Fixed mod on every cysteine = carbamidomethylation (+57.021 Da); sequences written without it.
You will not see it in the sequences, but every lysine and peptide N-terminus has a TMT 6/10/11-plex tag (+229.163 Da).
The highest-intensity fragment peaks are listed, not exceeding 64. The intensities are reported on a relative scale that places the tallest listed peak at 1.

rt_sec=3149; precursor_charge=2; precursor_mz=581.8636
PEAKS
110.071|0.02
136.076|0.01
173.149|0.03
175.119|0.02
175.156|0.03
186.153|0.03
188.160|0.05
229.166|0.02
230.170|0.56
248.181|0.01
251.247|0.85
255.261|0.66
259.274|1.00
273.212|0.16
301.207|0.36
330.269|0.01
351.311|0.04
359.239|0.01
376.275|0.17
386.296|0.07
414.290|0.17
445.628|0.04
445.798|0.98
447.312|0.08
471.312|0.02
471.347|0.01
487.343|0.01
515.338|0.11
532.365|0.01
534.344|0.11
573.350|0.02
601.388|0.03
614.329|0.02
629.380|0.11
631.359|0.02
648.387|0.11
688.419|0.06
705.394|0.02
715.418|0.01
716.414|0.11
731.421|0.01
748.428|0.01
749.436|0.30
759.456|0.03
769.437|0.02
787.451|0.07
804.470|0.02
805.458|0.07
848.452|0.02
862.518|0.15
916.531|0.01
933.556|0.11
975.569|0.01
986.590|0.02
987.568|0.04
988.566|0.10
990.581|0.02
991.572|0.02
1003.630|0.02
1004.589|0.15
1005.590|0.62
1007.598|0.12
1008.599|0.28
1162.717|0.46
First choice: AITNSAK
How sure: 0.99
Not ruled out: none
Chemical formula: C45[13C]8H93N11[15N]2O15 | Calculated mass: 1161.7123 Da | Intensity explained: 37% | Neutral mass: 1161.713 Da
Fragment ions: {"376.275": "y(1)", "447.312": "y(2)", "534.344": "y(3)", "648.387": "y(4)", "749.436": "y(5)", "862.518": "y(6)", "301.207": "b(1)", "414.290": "b(2)", "515.338": "b(3)", "629.380": "b(4)", "716.414": "b(5)", "787.451": "b(6)", "631.359": "y(4)-17", "731.421": "y(5)-18", "769.437": "b(6)-18", "273.212": "a(1)", "386.296": "a(2)", "487.343": "a(3)", "601.388": "a(4)", "688.419": "a(5)", "759.456": "a(6)", "573.350": "precursor-17^2+", "1162.717": "precursor", "230.170": "cleaved tag"}

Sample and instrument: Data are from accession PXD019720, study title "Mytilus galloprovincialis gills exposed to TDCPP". Biological source: Mytilus galloprovincialis. Sample details: run type: fraction series; material: gills; mixed conditions: control, solvent control (acetone) and TDCPP 10 µg/L at 7 and 28 days; extract: high pH reversed-phase peptide fraction; fraction: fraction 6. The protein sample was treated with trypsin for digestion. MS used: LTQ Orbitrap Elite.